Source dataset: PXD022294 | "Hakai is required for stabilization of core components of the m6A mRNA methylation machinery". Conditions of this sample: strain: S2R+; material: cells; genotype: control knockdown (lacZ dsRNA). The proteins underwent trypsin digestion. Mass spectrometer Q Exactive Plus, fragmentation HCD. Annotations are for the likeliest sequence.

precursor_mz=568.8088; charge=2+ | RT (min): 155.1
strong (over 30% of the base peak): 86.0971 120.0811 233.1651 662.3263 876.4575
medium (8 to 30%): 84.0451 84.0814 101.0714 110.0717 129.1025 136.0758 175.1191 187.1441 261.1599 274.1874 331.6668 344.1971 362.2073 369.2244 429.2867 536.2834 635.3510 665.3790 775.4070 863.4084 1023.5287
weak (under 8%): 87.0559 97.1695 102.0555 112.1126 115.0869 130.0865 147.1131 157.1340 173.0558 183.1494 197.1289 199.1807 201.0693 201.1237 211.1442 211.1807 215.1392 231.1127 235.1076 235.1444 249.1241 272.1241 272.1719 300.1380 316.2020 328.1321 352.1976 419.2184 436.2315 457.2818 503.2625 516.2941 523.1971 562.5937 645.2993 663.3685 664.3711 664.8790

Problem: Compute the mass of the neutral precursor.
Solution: Multiplying (m/z − 1.00728) by 2 gives a neutral mass of 1135.603 Da.

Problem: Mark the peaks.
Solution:
ion	m/z
E-18 immonium	84.0451
L/I immonium	86.0971
N immonium	87.0559
E immonium	102.0555
F immonium	120.0811
y(1)	175.1191
internal LP-28	183.1494
internal TL-28	187.1441
internal TL-18	197.1289
internal LP	211.1442
internal TL	215.1392
internal FT-18	231.1127
a(2)	233.1651
internal FT	249.1241
b(2)	261.1599
y(5)^2	331.6668
b(3)-18	344.1971
b(3)	362.2073
y(3)	436.2315
b(4)-18	457.2818
y(8)-18^2	503.2625
y(5)-17	645.2993
y(5)	662.3263
y(6)	775.4070
y(7)	876.4575
y(8)	1023.5287

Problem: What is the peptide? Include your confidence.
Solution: IFTLPENFR
Match confidence: confident, 99%
Runners-up: none close

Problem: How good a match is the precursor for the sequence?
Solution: Theoretical m/z 568.8086; mass error +0.4 ppm.

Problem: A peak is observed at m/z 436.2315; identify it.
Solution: The ion observed at m/z 436.2315 is y(3). It represents the last 3 residues (NFR), charge 1+.

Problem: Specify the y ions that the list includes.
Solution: y1, y3, y5, y6, y7 and y8.

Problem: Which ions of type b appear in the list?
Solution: b2 and b3.